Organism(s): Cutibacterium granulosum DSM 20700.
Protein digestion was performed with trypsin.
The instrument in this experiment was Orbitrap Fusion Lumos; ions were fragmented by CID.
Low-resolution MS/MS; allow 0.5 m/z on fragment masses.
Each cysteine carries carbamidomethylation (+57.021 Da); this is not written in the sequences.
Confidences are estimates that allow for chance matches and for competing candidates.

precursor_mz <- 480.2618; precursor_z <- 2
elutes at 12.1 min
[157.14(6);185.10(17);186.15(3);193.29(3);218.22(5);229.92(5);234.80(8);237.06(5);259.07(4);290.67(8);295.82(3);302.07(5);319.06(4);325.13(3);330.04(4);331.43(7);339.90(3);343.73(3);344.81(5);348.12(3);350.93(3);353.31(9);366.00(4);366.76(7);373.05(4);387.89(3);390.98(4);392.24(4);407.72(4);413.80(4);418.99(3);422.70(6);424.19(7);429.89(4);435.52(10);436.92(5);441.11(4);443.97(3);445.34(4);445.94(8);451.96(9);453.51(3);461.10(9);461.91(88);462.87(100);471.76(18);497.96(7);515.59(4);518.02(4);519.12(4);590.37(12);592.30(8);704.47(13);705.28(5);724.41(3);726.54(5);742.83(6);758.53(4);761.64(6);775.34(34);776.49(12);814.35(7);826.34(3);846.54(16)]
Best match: IAANAEATAK
Probability: 0.99
Alternatives: nothing close
Modified residues: none
Precursor error: +0.7 ppm
Matched intensity: 22%
Backbone bonds with an ion: 5 of 9
Measured neutral mass: 958.509 Da
Order not shown by the fragments: A5-T8, A9-K10
Fragment assignments: 157.14 (a2), 185.10 (b2), 218.22 (y2), 353.31 (b4-NH3), 590.37 (y6), 704.47 (y7), 705.28 (y7 M+1), 724.41 (b8-H2O), 775.34 (y8), 776.49 (y8 M+1), 846.54 (y9)